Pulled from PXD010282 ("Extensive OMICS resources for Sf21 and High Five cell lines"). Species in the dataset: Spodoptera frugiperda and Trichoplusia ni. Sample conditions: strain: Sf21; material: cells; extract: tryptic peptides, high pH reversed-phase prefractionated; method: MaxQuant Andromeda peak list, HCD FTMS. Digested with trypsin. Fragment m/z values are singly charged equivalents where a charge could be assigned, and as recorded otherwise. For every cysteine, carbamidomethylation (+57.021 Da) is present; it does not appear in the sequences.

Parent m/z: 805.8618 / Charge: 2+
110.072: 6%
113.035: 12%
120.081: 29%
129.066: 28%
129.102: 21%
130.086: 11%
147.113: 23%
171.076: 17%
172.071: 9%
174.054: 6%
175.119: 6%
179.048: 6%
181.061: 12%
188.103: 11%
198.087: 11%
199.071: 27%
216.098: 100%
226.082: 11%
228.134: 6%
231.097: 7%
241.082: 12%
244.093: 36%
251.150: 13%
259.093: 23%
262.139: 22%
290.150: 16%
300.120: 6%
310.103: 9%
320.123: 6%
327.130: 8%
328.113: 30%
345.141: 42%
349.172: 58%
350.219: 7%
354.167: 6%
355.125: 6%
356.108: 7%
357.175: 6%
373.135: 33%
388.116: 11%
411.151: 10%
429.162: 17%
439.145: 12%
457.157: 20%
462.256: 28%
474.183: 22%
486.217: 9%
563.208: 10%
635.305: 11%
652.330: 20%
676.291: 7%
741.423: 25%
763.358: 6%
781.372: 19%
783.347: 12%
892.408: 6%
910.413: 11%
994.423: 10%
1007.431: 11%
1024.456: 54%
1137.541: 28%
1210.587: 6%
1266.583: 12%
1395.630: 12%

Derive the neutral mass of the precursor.
1609.709 Da. Working: subtract the proton mass 1.00728 from the m/z, then multiply by 2.

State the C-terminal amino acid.
It is lysine (K).

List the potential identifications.
TNEEINEEW[+3.9949]LSDK [good, 90%]

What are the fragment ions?
y1-H2O (129.102), y1-NH3 (130.086), y1 (147.113), a2 (188.103), b2-H2O (198.087), b2-NH3 (199.071), b2 (216.098), int. NE-H2O (226.082), int. IN (228.134), int. EE-CO (231.097), int. EE-H2O (241.082), int. NE (244.093), int. EE (259.093), y2 (262.139), int. EW[+3.9949] (320.123), b3-H2O (327.130), b3-NH3 (328.113), b3 (345.141), y3 (349.172), int. NEE-H2O (355.125), int. EIN (357.175), int. NEE (373.135), b4-NH3 (457.157), y4 (462.256), b4 (474.183), int. NEEI (486.217), int. NEEW[+3.9949] (563.208), y5-NH3 (635.305), y5 (652.330), y6-H2O (763.358), y6 (781.372), y7-H2O (892.408), y7 (910.413), y8-NH3 (1007.431), y8 (1024.456), y9 (1137.541), y10 (1266.583), y11 (1395.630)

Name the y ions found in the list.
y1, y2, y3, y4, y5, y6, y7, y8, y9, y10 and y11.

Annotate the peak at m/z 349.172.
Ion y3 is the peak at m/z 349.172: the last 3 residues (SDK), charge 1+.